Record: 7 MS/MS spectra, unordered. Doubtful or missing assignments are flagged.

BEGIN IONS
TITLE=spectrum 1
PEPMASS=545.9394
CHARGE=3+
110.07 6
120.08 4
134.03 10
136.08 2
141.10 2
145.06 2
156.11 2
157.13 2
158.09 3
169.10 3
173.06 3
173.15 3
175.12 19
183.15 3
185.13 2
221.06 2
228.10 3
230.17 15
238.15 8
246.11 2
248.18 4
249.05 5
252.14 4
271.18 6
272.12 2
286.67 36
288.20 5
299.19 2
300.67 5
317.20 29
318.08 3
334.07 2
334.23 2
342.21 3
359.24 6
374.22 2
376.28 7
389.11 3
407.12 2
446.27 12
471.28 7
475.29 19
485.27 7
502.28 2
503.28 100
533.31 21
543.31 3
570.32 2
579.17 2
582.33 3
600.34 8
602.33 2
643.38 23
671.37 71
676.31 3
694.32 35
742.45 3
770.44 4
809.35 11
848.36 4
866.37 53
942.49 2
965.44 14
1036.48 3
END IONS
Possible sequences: none found
Observed mass: 1634.796 Da

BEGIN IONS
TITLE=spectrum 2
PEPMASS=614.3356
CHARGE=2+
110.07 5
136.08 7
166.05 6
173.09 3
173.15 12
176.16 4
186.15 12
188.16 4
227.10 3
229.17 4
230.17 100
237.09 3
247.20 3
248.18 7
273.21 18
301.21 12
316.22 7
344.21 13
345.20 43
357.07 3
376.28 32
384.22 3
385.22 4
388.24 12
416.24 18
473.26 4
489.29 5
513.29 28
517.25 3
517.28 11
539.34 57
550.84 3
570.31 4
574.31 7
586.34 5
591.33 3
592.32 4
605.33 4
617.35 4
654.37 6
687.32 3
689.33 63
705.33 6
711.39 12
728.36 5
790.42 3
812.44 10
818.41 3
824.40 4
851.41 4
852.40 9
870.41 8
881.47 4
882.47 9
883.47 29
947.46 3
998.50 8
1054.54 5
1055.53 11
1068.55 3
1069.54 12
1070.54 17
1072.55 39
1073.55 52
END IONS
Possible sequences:
1. (+229.16)-N(+0.98)ATGDYK(+229.16) | secure
Observed mass: 1226.657 Da
Identified fragments:
| m/z | ion |
|---|---|
| 136.08 | immonium Y |
| 173.09 | AT internal |
| 230.17 | cleaved tag |
| 345.20 | b1 |
| 376.28 | y1 |
| 388.24 | a2 |
| 416.24 | b2 |
| 489.29 | a3 |
| 517.28 | b3 |
| 539.34 | y2 |
| 574.31 | b4 |
| 605.33 | p-H2O²⁺ |
| 654.37 | y3 |
| 689.33 | b5 |
| 711.39 | y4 |
| 812.44 | y5 |
| 824.40 | a6 |
| 852.40 | b6 |
| 883.47 | y6 |

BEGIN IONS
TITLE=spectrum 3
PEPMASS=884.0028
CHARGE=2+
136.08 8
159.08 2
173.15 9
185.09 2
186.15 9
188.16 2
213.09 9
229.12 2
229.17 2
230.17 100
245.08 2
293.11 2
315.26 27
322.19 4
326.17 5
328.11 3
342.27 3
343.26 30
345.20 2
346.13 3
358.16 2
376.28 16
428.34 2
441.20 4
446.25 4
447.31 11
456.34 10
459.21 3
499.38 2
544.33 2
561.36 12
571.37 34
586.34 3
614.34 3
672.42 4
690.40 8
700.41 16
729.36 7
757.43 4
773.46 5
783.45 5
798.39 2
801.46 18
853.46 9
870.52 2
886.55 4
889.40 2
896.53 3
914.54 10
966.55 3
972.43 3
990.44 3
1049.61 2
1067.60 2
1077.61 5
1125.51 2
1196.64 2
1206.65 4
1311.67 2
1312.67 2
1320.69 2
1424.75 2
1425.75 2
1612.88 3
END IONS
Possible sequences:
1. (+229.16)-ILN(+0.98)ETLYENAK(+229.16) | secure
Observed mass: 1765.991 Da
Identified fragments:
| m/z | ion |
|---|---|
| 136.08 | immonium Y |
| 229.12 | LN(+0.98) internal |
| 230.17 | cleaved tag |
| 245.08 | N(+0.98)E internal |
| 293.11 | YE internal |
| 315.26 | a1 |
| 328.11 | N(+0.98)ET-H2O internal |
| 343.26 | b1 |
| 346.13 | N(+0.98)ET internal |
| 358.16 | LN(+0.98)E internal |
| 376.28 | y1 |
| 428.34 | a2 |
| 447.31 | y2 |
| 456.34 | b2 |
| 459.21 | LN(+0.98)ET internal |
| 544.33 | y3-NH3 |
| 561.36 | y3 |
| 571.37 | b3 |
| 672.42 | a4 |
| 690.40 | y4 |
| 700.41 | b4 |
| 773.46 | a5 |
| 783.45 | b5-H2O |
| 801.46 | b5 |
| 853.46 | y5 |
| 886.55 | a6 |
| 896.53 | b6-H2O |
| 914.54 | b6 |
| 966.55 | y6 |
| 1049.61 | a7 |
| 1067.60 | y7 |
| 1077.61 | b7 |
| 1196.64 | y8 |
| 1206.65 | b8 |
| 1311.67 | y9 |
| 1312.67 | y9 isotope |
| 1320.69 | b9 |
| 1424.75 | y10 |
| 1425.75 | y10 isotope |

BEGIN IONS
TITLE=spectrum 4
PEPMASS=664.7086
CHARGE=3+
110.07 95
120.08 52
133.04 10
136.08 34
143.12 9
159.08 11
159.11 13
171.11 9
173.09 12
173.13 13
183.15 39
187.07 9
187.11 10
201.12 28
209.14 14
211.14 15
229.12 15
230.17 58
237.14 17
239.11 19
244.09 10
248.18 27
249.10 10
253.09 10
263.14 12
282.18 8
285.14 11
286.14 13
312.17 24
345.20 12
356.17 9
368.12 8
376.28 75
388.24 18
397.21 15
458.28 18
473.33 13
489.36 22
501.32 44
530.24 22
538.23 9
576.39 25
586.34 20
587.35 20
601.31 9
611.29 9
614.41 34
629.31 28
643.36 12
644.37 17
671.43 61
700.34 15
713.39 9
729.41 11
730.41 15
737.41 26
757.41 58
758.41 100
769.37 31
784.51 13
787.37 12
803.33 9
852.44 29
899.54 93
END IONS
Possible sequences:
1. (+229.16)-GTILGLDLQ(+0.98)N(+0.98)C(+57.02)SLK(+229.16) | secure
Observed mass: 1991.104 Da
Identified fragments:
| m/z | ion |
|---|---|
| 133.04 | immonium C(cam) |
| 230.17 | cleaved tag |
| 286.14 | GLD internal |
| 376.28 | y1 |
| 388.24 | b2 |
| 473.33 | a3 |
| 489.36 | y2 |
| 501.32 | b3 |
| 576.39 | y3 |
| 614.41 | b4 |
| 671.43 | b5 |
| 784.51 | b6 |
| 899.54 | b7 |

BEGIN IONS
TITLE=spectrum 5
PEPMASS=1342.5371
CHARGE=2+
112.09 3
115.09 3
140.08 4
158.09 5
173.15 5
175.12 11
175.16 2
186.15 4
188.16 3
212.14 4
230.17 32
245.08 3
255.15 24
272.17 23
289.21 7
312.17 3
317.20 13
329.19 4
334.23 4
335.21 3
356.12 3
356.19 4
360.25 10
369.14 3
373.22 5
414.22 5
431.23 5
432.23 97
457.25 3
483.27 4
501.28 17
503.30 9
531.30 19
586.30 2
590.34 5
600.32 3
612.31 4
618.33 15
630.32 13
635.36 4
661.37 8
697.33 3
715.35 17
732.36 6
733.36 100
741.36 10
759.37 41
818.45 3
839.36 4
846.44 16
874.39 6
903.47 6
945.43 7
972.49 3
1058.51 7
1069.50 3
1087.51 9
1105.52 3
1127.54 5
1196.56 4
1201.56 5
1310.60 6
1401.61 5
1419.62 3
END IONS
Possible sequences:
1. (+229.16)-SDVSDIGS(+79.97)DNC(+57.02)S(+79.97)LADEEQTPR | secure
Observed mass: 2683.060 Da
Identified fragments:
| m/z | ion |
|---|---|
| 112.09 | immonium R-NH3 |
| 158.09 | y1-NH3 |
| 175.12 | y1 |
| 230.17 | cleaved tag |
| 245.08 | DE internal |
| 255.15 | y2-NH3 |
| 272.17 | y2 |
| 289.21 | a1 |
| 317.20 | b1 |
| 356.19 | y3-NH3 |
| 373.22 | y3 |
| 414.22 | b2-H2O |
| 432.23 | b2 |
| 483.27 | y4-H2O |
| 501.28 | y4 |
| 503.30 | a3 |
| 531.30 | b3 |
| 590.34 | a4 |
| 600.32 | b4-H2O |
| 612.31 | y5-H2O |
| 618.33 | b4 |
| 630.32 | y5 |
| 715.35 | b5-H2O |
| 733.36 | b5 |
| 741.36 | y6-H2O |
| 759.37 | y6 |
| 818.45 | a6 |
| 846.44 | b6 |
| 874.39 | y7 |
| 903.47 | b7 |
| 945.43 | y8 |
| 972.49 | b8-H3PO4 |
| 1058.51 | y9 |
| 1087.51 | b9-H3PO4 |
| 1127.54 | y10-H3PO4 |
| 1201.56 | b10-H3PO4 |
| 1401.61 | y12-H3PO4 |

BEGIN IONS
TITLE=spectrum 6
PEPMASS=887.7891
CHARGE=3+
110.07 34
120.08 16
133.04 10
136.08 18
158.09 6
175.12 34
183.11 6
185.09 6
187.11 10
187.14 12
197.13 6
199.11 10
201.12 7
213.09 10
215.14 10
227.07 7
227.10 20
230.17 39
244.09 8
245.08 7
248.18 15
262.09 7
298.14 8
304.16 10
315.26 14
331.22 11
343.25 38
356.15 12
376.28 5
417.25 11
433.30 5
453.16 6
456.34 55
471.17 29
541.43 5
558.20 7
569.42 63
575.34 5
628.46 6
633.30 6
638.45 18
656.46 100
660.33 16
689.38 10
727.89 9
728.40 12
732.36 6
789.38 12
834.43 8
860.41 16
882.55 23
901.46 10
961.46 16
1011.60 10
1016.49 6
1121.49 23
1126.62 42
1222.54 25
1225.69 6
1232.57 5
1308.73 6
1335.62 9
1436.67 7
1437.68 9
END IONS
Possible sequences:
1. (+229.16)-IIISPEEN(+0.98)VTLTC(+57.02)TAENQ(+0.98)LER | uncertain
2. (+229.16)-IIISPEEN(+0.98)VTLTC(+57.02)TAEN(+0.98)QLER | uncertain
The fragments leave the site open.
Observed mass: 2660.345 Da
Identified fragments for the leading candidate:
| m/z | ion |
|---|---|
| 133.04 | immonium C(cam) |
| 158.09 | y1-NH3 |
| 175.12 | y1 |
| 183.11 | IS-H2O internal |
| 185.09 | SP internal |
| 187.14 | TL-CO internal |
| 197.13 | TL-H2O internal |
| 199.11 | PE-CO internal |
| 201.12 | IS internal |
| 215.14 | TL internal |
| 227.07 | EN(+0.98)-H2O internal |
| 227.10 | PE internal |
| 230.17 | cleaved tag |
| 244.09 | EN internal |
| 245.08 | EN(+0.98) internal |
| 262.09 | TC(+57.02) internal |
| 304.16 | y2 |
| 315.26 | a1 |
| 343.25 | b1 |
| 356.15 | PEE internal |
| 417.25 | y3 |
| 456.34 | b2 |
| 471.17 | PEEN(+0.98) internal |
| 541.43 | a3 |
| 569.42 | b3 |
| 628.46 | a4 |
| 638.45 | b4-H2O |
| 656.46 | b4 |
| 660.33 | y5 |
| 789.38 | y6 |
| 860.41 | y7 |
| 882.55 | b6 |
| 961.46 | y8 |
| 1011.60 | b7 |
| 1121.49 | y9 |
| 1126.62 | b8 |
| 1222.54 | y10 |
| 1225.69 | b9 |
| 1308.73 | b10-H2O |
| 1335.62 | y11 |
| 1436.67 | y12 |
| 1437.68 | y12 isotope |

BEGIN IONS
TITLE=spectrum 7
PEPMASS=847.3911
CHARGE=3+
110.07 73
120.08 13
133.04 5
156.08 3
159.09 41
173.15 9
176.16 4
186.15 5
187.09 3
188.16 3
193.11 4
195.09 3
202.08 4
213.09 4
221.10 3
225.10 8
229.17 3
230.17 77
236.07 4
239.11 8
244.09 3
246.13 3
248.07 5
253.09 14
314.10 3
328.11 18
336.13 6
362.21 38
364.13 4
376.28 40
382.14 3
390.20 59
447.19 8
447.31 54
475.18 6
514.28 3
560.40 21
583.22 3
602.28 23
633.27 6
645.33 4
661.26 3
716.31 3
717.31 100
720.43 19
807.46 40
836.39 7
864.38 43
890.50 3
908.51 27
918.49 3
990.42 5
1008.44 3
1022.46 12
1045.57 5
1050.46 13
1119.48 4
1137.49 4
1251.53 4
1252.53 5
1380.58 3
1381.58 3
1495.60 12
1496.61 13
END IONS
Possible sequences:
1. (+229.16)-C(+57.02)PDDFWSNEN(+0.98)HTSC(+57.02)IAK(+229.16) | probable
2. (+229.16)-C(+57.02)PDDFWSN(+0.98)ENHTSC(+57.02)IAK(+229.16) | outside chance
The fragments leave the site open.
Observed mass: 2539.151 Da
Identified fragments for the leading candidate:
| m/z | ion |
|---|---|
| 110.07 | immonium H |
| 120.08 | immonium F |
| 133.04 | immonium C(cam) |
| 159.09 | immonium W |
| 202.08 | SN internal |
| 213.09 | PD internal |
| 221.10 | HT-H2O internal |
| 225.10 | N(+0.98)H-CO internal |
| 230.17 | cleaved tag |
| 239.11 | HT internal |
| 244.09 | NE internal |
| 248.07 | SC(+57.02) internal |
| 253.09 | N(+0.98)H internal |
| 328.11 | PDD internal |
| 362.21 | a1 |
| 364.13 | EN(+0.98)H-H2O internal |
| 376.28 | y1 |
| 382.14 | EN(+0.98)H internal |
| 390.20 | b1 |
| 447.31 | y2 |
| 475.18 | PDDF internal |
| 514.28 | y7-H2O²⁺ |
| 560.40 | y3 |
| 602.28 | b3 |
| 645.33 | y9²⁺ |
| 661.26 | PDDFW internal |
| 717.31 | b4 |
| 720.43 | y4 |
| 807.46 | y5 |
| 836.39 | a5 |
| 864.38 | b5 |
| 890.50 | y6-H2O |
| 908.51 | y6 |
| 1022.46 | a6 |
| 1045.57 | y7 |
| 1050.46 | b6 |
| 1119.48 | b7-H2O |
| 1137.49 | b7 |
| 1251.53 | b8 |
| 1252.53 | b8 isotope |
| 1380.58 | b9 |
| 1381.58 | b9 isotope |
| 1495.60 | b10 |
| 1496.61 | b10 isotope |

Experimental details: Derived from Mus musculus. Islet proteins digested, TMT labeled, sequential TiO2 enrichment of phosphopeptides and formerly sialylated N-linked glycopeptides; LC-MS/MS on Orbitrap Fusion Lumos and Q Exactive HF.